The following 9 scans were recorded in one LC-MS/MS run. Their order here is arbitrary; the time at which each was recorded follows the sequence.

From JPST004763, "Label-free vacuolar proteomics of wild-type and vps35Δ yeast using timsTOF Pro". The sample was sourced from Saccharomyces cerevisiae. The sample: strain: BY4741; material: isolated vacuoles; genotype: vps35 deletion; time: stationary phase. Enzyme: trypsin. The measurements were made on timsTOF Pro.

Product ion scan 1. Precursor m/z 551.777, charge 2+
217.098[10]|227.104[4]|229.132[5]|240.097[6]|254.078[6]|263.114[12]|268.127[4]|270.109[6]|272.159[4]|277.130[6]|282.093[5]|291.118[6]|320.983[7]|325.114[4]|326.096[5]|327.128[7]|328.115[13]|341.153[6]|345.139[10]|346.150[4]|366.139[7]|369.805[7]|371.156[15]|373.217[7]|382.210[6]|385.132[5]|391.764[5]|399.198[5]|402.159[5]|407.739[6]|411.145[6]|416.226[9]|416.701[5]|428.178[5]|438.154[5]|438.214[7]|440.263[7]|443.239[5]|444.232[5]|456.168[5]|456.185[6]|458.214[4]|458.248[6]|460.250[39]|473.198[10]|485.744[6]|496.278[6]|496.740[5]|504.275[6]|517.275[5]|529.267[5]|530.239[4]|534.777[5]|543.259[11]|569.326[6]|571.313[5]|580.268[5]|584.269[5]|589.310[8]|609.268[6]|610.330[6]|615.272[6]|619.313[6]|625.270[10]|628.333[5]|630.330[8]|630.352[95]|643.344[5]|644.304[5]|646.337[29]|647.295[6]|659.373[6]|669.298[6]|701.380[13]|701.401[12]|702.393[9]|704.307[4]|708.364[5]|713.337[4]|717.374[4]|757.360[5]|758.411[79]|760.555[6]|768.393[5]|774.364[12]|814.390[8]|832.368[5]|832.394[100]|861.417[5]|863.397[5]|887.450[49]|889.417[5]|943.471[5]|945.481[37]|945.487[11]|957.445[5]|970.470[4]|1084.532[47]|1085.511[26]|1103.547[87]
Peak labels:
m/z 373.217: y3 +TPR
m/z 460.250: y4 +S
m/z 630.352: y6 +GI
m/z 701.401: y7 +A
m/z 758.411: y8 +G
m/z 887.450: y9 +E
m/z 444.232: y9++
m/z 345.139: b3 +NTE
m/z 402.159: b4 +G
m/z 473.198: b5 +A
m/z 485.744: y10-H2O++
m/z 327.128: b3-H2O
m/z 328.115: b3-NH3
m/z 385.132: b4-NH3
m/z 456.168: b5-NH3
m/z 543.259: precursor-NH3++
Possible identities:
1. NTEGAGISTPR (99%)
Retention time: 8.5 min

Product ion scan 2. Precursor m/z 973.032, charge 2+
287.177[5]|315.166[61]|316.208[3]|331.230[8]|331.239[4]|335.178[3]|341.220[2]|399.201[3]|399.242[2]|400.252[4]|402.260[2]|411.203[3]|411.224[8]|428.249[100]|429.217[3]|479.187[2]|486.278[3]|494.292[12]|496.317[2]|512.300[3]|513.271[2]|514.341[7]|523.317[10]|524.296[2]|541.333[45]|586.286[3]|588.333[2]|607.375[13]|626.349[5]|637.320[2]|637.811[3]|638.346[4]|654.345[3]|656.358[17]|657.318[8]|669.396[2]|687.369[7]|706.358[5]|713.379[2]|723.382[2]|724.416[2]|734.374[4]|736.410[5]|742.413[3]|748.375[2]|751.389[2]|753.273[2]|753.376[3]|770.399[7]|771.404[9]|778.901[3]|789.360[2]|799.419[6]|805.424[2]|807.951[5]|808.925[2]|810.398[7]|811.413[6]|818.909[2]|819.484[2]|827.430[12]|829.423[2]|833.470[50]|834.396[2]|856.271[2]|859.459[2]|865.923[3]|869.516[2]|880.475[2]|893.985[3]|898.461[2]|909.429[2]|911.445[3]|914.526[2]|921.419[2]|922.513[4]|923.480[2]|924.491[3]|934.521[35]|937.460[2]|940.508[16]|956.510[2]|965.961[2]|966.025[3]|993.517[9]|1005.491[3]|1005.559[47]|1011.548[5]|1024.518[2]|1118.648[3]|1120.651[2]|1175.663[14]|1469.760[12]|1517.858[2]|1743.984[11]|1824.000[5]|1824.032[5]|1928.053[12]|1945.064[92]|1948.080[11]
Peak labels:
m/z 331.230: y3 +ALK
m/z 494.292: y4 +Y
m/z 607.375: y5 +L
m/z 736.410: y6 +E
m/z 833.470: y7 +P
m/z 934.521: y8 +T
m/z 1005.559: y9 +A
m/z 1118.648: y10 +I
m/z 1175.663: y11 +G
m/z 588.333: y11++
m/z 1743.984: y16
m/z 315.166: b3 +NSL
m/z 428.249: b4 +I
m/z 541.333: b5 +I
m/z 656.358: b6 +D
m/z 770.399: b7 +N
m/z 827.430: b8 +G
m/z 940.508: b9 +I
m/z 1011.548: b10 +A
m/z 411.224: b4-NH3
m/z 523.317: b5-H2O
m/z 638.346: b6-H2O
m/z 753.376: b7-NH3
m/z 810.398: b8-NH3
m/z 922.513: b9-H2O
m/z 923.480: b9-NH3
m/z 993.517: b10-H2O
m/z 400.252: a4
m/z 1945.064: precursor
m/z 687.369: int(PELYAL)
m/z 924.491: b9-NH3 13C
Possible identities:
1. NSLIIDNGIATPELYALK (99%)
Retention time: 22.5 min

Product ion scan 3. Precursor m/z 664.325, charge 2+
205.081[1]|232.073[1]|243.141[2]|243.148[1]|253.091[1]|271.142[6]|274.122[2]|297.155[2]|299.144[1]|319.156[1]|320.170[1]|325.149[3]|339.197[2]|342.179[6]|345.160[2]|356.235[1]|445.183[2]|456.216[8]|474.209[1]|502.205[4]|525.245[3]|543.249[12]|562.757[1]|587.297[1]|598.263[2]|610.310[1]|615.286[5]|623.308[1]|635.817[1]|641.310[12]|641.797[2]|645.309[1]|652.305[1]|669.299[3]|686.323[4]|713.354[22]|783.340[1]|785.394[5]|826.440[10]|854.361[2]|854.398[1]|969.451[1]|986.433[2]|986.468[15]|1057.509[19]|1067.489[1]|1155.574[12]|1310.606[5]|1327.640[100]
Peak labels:
m/z 319.156: y3 +DGK
m/z 456.216: y4 +H
m/z 543.249: y5 +S
m/z 713.354: y7 +AV
m/z 826.440: y8 +L
m/z 986.468: y9 +C[+57.0215]
m/z 1057.509: y10 +A
m/z 635.817: y12++ +NV
m/z 271.142: b3 +GNV
m/z 342.179: b4 +A
m/z 502.205: b5 +C[+57.0215]
m/z 615.286: b6 +L
m/z 686.323: b7 +A
m/z 785.394: b8 +V
m/z 562.757: b11++ +SHD
m/z 525.245: y5-H2O
m/z 969.451: y9-NH3
m/z 325.149: b4-NH3
m/z 598.263: b6-NH3
m/z 669.299: b7-NH3
m/z 243.148: a3
m/z 474.209: a5
m/z 587.297: a6
m/z 1327.640: precursor
m/z 232.073: int(AC[+57.0215])
m/z 253.091: int(HD)
m/z 274.122: int(C[+57.0215]L)
m/z 345.160: int(AC[+57.0215]L)
m/z 445.183: int(NVAC[+57.0215])
Possible identities:
1. GNVAC[+57.0215]LAVSHDGK (99%)
Retention time: 9.8 min

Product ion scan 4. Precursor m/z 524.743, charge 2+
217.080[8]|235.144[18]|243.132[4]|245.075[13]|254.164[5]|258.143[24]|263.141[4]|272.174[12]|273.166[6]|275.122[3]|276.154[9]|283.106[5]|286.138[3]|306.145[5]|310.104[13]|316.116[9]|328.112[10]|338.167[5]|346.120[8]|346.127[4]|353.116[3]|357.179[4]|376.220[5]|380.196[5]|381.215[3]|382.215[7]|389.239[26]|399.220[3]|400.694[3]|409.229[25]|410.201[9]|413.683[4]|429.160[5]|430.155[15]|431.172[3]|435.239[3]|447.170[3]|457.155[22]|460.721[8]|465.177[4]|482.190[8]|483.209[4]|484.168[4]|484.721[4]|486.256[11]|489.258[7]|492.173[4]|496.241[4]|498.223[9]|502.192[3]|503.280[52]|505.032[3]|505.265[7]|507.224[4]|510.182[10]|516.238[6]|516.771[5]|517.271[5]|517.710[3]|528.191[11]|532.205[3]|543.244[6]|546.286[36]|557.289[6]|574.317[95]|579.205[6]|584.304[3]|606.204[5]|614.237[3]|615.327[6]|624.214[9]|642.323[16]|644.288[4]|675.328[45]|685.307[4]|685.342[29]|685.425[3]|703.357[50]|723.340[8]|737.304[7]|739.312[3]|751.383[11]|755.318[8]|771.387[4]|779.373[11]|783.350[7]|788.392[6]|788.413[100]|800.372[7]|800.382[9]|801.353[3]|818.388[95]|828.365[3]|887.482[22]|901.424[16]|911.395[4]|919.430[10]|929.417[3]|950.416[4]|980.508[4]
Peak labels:
m/z 276.154: y2 +EK
m/z 389.239: y3 +I
m/z 503.280: y4 +N
m/z 574.317: y5 +A
m/z 703.357: y6 +E
m/z 818.388: y7 +D
m/z 919.430: y8 +T
m/z 346.127: b3 +ETD
m/z 258.143: y2-H2O
m/z 486.256: y4-NH3
m/z 557.289: y5-NH3
m/z 685.342: y6-H2O
m/z 800.382: y7-H2O
m/z 801.353: y7-NH3
m/z 400.694: y7-H2O++
m/z 901.424: y8-H2O
m/z 328.112: b3-H2O
m/z 457.155: b4-H2O
m/z 528.191: b5-H2O
m/z 755.318: b7-H2O
m/z 217.080: int(TD)
m/z 243.132: int(IE)
m/z 245.075: int(DE)
m/z 346.120: int(TDE)
m/z 430.155: int(DEAN)
Possible identities:
1. ETDEANIEK (99%)
Retention time: 7.1 min

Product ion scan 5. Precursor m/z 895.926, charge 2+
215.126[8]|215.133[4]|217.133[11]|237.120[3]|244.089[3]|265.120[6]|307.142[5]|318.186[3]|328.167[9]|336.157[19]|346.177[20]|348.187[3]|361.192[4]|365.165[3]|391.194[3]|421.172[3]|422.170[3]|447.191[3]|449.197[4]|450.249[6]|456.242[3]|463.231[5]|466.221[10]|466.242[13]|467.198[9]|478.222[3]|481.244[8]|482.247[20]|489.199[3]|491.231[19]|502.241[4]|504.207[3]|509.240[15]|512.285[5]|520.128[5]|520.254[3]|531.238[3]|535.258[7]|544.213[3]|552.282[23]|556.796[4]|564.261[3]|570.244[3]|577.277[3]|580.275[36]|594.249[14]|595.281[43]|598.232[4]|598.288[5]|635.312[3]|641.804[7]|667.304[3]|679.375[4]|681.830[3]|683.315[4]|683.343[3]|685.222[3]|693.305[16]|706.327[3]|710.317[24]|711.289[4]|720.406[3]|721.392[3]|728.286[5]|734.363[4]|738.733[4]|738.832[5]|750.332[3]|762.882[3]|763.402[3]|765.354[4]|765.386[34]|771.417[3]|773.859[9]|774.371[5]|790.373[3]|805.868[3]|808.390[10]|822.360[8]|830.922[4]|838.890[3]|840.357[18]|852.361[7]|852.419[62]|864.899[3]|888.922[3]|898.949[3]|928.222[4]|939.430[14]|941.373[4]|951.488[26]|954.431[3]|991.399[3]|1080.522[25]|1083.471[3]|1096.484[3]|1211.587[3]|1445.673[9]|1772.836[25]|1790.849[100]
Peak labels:
m/z 466.242: y4
m/z 595.281: y5 +E
m/z 765.386: y7 +GI
m/z 852.419: y8 +S
m/z 951.488: y9 +V
m/z 1080.522: y10 +E
m/z 1211.587: y11 +M
m/z 641.804: y12++ +A
m/z 1445.673: y13 +Y
m/z 773.859: y14++ +T
m/z 346.177: b3 +MLT
m/z 509.240: b4 +Y
m/z 580.275: b5 +A
m/z 840.357: b7 +ME
m/z 939.430: b8 +V
m/z 1083.471: b10 +SG
m/z 577.277: y5-H2O
m/z 765.354: y14-NH3++
m/z 328.167: b3-H2O
m/z 491.231: b4-H2O
m/z 693.305: b6-H2O
m/z 822.360: b7-H2O
m/z 217.133: a2
m/z 318.186: a3
m/z 481.244: a4
m/z 552.282: a5
m/z 421.172: int(EGSF)
m/z 447.191: int(MEVS)
Possible identities:
1. MLTYAMEVSGIEGSFR (99%)
Retention time: 21.3 min

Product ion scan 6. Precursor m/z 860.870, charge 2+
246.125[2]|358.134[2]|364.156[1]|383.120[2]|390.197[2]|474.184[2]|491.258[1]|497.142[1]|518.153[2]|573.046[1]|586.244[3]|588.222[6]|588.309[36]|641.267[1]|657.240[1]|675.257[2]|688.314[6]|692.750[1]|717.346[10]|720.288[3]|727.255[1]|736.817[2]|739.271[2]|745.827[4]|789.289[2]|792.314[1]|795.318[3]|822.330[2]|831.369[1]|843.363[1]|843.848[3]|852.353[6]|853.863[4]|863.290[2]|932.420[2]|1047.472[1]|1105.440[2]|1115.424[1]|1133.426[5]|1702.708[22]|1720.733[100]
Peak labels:
m/z 491.258: y4
m/z 588.309: y5 +P
m/z 717.346: y6 +E
m/z 688.314: y12++
m/z 745.827: y13++ +D
m/z 474.184: b4
m/z 588.222: b5 +N
m/z 675.257: b6 +S
m/z 789.289: b7 +N
m/z 1133.426: b10 +TNE
m/z 736.817: y13-H2O++
m/z 657.240: b6-H2O
m/z 1115.424: b10-H2O
m/z 1105.440: a10
m/z 852.353: precursor-NH3++
m/z 1720.733: precursor
m/z 358.134: int(DQN)
Possible identities:
1. TEDQNSNTNEPTQSR (99%)
Retention time: 1.2 min

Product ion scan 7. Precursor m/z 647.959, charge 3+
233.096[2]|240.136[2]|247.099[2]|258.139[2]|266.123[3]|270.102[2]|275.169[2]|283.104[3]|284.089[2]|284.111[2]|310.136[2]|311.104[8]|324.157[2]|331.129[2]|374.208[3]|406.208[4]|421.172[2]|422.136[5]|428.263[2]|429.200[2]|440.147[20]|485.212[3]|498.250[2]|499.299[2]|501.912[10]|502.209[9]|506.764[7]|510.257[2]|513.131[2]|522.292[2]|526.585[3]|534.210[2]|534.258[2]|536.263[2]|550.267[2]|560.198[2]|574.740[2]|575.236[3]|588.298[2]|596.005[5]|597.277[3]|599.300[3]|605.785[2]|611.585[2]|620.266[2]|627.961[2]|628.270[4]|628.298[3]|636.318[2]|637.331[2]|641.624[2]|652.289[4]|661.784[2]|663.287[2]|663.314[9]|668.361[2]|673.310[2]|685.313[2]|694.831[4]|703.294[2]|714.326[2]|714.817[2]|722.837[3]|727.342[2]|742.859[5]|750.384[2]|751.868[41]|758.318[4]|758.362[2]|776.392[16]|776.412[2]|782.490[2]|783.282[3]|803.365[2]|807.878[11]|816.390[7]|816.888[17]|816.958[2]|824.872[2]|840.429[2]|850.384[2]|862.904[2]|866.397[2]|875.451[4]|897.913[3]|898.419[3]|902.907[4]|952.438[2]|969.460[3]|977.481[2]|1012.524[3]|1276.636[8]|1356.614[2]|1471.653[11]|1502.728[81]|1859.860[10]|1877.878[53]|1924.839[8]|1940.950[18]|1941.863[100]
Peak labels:
m/z 275.169: y2 +QK
m/z 406.208: y3 +M
m/z 663.314: y5 +QE
m/z 776.392: y6 +I
m/z 875.451: y7 +V
m/z 1012.524: y8 +H
m/z 506.764: y8++
m/z 588.298: y9++ +Y
m/z 1276.636: y10 +T
m/z 1502.728: y12 +PE
m/z 751.868: y12++
m/z 816.390: y13++ +E
m/z 897.913: y14++ +Y
m/z 311.104: b2 +M[+15.9949]Y
m/z 440.147: b3 +E
m/z 534.210: b8++
m/z 498.250: y8-NH3++
m/z 694.831: y11-NH3++
m/z 742.859: y12-H2O++
m/z 807.878: y13-NH3++
m/z 422.136: b3-H2O
m/z 703.294: b6-CH4SO
m/z 574.740: b9-H2O++
m/z 1941.863: precursor
m/z 628.270: int(PETYH)
m/z 727.342: int(PETYHV)
m/z 898.419: y14++ 13C
Possible identities:
1. M[+15.9949]YEPETYHVIQEMQK (99%)
Retention time: 14.6 min

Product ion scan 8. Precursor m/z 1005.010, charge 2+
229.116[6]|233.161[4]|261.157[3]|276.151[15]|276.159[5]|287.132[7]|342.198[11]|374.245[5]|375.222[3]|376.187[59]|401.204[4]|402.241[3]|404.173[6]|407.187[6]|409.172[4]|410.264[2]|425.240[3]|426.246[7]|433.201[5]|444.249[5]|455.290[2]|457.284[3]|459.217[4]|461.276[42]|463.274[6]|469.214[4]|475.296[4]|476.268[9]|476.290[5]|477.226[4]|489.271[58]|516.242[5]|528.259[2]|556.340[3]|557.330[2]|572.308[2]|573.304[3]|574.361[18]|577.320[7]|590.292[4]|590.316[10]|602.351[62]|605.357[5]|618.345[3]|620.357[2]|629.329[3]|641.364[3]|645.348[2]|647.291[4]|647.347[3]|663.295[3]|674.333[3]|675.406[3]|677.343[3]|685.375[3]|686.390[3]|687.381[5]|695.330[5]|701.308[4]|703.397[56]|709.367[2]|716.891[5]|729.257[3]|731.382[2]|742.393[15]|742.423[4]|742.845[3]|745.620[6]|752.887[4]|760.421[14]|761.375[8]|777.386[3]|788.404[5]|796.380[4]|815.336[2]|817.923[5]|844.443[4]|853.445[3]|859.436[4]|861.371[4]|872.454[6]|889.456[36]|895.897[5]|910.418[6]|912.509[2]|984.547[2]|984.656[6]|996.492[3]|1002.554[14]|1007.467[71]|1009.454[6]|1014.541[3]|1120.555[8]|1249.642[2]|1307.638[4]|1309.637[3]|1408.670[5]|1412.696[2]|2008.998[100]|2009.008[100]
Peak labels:
m/z 276.159: y2 +EK
m/z 375.222: y3 +V
m/z 476.268: y4 +T
m/z 577.320: y5 +T
m/z 910.418: y8 +DSM
m/z 1007.467: y9 +P
m/z 1120.555: y10 +L
m/z 261.157: b2 +FL
m/z 376.187: b3 +D
m/z 489.271: b4 +I
m/z 602.351: b5 +I
m/z 703.397: b6 +T
m/z 760.421: b7 +G
m/z 889.456: b8 +E
m/z 1002.554: b9 +L
m/z 777.386: y7-H2O
m/z 695.330: y13-H2O++
m/z 742.423: b7-H2O
m/z 984.547: b9-H2O
m/z 233.161: a2
m/z 461.276: a4
m/z 574.361: a5
m/z 675.406: a6
m/z 996.492: precursor-NH3++
m/z 2009.008: precursor
m/z 229.116: int(LD)
m/z 401.204: int(ITGE)
Possible identities:
1. FLDIITGELPDSMTTVEK (99%)
Retention time: 23.7 min

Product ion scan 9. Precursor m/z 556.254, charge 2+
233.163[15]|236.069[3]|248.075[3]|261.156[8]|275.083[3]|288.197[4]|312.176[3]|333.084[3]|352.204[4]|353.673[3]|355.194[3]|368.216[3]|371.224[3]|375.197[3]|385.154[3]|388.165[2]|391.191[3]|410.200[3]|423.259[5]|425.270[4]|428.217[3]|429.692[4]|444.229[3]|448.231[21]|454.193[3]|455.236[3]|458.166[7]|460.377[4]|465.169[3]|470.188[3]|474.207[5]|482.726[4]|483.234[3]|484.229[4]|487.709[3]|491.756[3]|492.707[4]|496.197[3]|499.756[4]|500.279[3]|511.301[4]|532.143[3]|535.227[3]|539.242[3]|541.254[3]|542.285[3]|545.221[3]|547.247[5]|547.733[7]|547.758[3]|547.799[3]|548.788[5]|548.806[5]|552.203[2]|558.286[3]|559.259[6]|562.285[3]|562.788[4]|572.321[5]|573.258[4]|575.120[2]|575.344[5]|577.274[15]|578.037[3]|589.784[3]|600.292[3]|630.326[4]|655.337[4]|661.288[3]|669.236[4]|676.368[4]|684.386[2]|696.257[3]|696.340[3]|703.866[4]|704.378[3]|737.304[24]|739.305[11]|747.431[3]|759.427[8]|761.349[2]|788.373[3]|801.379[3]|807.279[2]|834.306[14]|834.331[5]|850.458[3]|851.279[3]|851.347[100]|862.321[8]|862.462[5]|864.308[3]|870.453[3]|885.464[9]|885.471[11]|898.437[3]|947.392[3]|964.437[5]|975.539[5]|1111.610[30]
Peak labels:
m/z 448.231: y3 +C[+57.0215]IR
m/z 577.274: y4 +E
m/z 737.304: y5 +C[+57.0215]
m/z 851.347: y6 +N
m/z 964.437: y7 +L
m/z 482.726: y7++
m/z 261.156: b2 +FL
m/z 375.197: b3 +N
m/z 535.227: b4 +C[+57.0215]
m/z 559.259: y4-H2O
m/z 834.331: y6-NH3
m/z 947.392: y7-NH3
m/z 474.207: y7-NH3++
m/z 807.279: b6-NH3
m/z 233.163: a2
m/z 547.247: precursor-H2O++
m/z 547.733: precursor-NH3++
m/z 388.165: int(LNC[+57.0215])
Possible identities:
1. FLNC[+57.0215]EC[+57.0215]IR (99%)
Retention time: 12.6 min